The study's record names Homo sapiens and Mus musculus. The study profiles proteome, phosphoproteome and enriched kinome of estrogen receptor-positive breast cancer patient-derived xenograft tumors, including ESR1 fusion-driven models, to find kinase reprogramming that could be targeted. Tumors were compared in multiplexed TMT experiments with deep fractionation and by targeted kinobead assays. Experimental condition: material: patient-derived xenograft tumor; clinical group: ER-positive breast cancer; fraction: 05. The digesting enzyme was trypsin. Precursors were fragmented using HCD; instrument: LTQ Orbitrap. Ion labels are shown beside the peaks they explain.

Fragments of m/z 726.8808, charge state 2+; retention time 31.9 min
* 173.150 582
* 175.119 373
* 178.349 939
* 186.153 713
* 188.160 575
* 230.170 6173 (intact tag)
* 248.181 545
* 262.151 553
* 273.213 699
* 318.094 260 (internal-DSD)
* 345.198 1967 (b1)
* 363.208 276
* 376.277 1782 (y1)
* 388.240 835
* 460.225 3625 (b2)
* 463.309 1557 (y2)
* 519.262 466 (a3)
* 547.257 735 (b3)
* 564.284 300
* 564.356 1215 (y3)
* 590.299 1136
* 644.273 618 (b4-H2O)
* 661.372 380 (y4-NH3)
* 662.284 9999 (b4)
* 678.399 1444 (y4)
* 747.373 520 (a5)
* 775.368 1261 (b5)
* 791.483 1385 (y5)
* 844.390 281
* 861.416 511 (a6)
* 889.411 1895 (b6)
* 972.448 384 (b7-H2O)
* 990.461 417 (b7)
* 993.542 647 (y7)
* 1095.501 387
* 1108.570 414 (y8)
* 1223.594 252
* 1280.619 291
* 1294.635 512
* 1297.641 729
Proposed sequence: (tmt)-DDSDINTSK(tmt) (prob. 0.99)
PTMs: a TMT 6/10/11-plex tag on the N-terminus and a TMT 6/10/11-plex tag on K9; Elemental formula: C54[13C]8H103N13[15N]2O24; Monoisotopic mass: 1451.7509 Da; Explained intensity: 79%; Cleavages seen: 8 of 8; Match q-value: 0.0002